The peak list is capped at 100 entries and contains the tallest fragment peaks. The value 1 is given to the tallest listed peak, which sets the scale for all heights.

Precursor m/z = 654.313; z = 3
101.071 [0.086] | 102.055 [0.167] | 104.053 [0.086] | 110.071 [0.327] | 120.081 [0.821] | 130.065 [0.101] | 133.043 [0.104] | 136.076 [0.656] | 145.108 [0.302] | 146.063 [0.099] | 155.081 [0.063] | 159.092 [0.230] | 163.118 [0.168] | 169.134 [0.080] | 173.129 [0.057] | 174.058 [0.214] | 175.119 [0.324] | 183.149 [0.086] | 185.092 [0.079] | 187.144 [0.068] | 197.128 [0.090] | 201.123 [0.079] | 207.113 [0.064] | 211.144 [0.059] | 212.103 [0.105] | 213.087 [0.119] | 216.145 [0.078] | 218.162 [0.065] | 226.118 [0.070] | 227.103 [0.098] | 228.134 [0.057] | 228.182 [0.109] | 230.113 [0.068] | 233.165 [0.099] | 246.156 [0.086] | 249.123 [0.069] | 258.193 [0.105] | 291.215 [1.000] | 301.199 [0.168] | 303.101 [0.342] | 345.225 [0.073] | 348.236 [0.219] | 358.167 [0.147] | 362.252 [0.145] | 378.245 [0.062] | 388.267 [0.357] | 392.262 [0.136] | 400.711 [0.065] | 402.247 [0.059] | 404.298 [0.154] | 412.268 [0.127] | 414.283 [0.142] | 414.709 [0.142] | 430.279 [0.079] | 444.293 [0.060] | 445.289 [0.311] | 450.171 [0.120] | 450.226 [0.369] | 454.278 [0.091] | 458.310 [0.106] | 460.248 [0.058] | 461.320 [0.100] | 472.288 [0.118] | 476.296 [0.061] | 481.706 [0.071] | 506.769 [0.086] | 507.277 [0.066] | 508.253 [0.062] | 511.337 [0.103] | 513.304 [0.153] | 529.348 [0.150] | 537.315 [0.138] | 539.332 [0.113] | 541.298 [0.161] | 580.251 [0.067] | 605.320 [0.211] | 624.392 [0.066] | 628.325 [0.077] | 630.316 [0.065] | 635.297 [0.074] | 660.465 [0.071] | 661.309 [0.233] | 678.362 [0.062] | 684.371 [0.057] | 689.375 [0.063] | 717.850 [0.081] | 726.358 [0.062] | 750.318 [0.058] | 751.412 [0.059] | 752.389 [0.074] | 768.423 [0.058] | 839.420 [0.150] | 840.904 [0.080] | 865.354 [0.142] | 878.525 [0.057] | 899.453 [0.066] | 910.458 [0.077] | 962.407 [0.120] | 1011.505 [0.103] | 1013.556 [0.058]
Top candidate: [Acetyl]-MEFLGTTQTASFC[Carbamidomethyl]GPK[iTRAQ4plex] 0.99
PTMs: acetylation on the N-terminus, carbamidomethylation on C13 and an iTRAQ 4-plex tag on K16
Molecular formula: C83[13C]3H133N20[15N]O27S2
Matched intensity: 34%
Bond coverage: 11 of 15
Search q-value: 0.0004
Protein: Tektin-5 (Tekt5, G5E8A8)
Taxon: Mus musculus
Precursor neutral mass: 1959.917 Da
Stretches of unproven order: L4-Q8
Fragment assignments: imm Q 101.071, imm E 102.055, imm M 104.053, imm F 120.081, imm C(cam) 133.043, intact tag 145.108, a1 146.063, b1 174.058, y1 291.215, b2 303.101, y2 388.267, y3 445.289, b3 450.171, y4 605.320, y5 752.389, y6 839.420, y7 910.458, y8 1011.505

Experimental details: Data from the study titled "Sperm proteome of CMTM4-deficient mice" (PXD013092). The origin of the sample is Mus musculus. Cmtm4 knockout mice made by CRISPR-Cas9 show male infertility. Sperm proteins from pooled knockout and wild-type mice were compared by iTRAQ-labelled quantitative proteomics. Recorded for this sample: material: sperm; itraq mix: Cmtm4 knockout and wild type. The proteins were cleaved with trypsin. MS instrument: Q Exactive.